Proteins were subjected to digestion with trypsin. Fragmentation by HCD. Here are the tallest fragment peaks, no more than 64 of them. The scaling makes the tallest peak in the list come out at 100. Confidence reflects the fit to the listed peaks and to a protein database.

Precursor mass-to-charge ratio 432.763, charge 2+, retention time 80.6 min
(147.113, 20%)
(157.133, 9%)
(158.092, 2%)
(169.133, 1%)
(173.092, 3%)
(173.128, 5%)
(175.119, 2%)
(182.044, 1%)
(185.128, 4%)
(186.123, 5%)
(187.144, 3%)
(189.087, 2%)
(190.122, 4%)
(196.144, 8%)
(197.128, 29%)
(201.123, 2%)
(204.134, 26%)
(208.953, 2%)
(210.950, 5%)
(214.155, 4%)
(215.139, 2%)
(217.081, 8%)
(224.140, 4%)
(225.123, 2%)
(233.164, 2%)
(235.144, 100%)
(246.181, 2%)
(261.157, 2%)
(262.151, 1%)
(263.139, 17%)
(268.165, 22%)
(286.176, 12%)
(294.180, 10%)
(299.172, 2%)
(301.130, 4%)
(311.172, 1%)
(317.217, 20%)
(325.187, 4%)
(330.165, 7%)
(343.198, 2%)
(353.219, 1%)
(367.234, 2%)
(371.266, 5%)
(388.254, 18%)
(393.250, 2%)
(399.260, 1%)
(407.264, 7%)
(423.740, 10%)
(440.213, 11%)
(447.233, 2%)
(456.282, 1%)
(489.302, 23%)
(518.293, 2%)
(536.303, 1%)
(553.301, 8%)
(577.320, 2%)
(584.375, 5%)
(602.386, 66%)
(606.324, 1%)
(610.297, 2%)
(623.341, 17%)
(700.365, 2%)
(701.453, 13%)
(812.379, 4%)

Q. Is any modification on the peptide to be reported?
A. No modification to report.

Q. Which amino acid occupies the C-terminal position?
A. The residue is lysine (K).

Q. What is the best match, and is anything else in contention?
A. YVLTALGK
ID confidence: 99%

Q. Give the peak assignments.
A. 147.113 y1; 157.133 internal-AL-CO; 173.092 internal-TA; 185.128 internal-AL; 186.123 y2-H2O; 187.144 internal-LT-CO; 197.128 internal-LT-H2O; 204.134 y2; 215.139 internal-LT; 235.144 a2; 263.139 b2; 268.165 internal-LTA-H2O; 286.176 internal-LTA; 317.217 y3; 343.198 internal-TALG; 388.254 y4; 399.260 internal-LTAL; 489.302 y5; 584.375 y6-H2O; 602.386 y6; 701.453 y7

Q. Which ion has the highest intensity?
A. m/z 235.144 is due to a2, that is, the first 2 residues (YV), charge 1+, minus CO.

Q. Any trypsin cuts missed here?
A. There are none.

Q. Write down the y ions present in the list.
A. y1, y2, y3, y4, y5, y6 and y7.

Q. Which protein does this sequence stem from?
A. Cyclic nucleotide-binding domain-containing protein (B9G79_02585, A0A1Z3N4Y6, Bdellovibrio bacteriovorus), residues 275 to 282.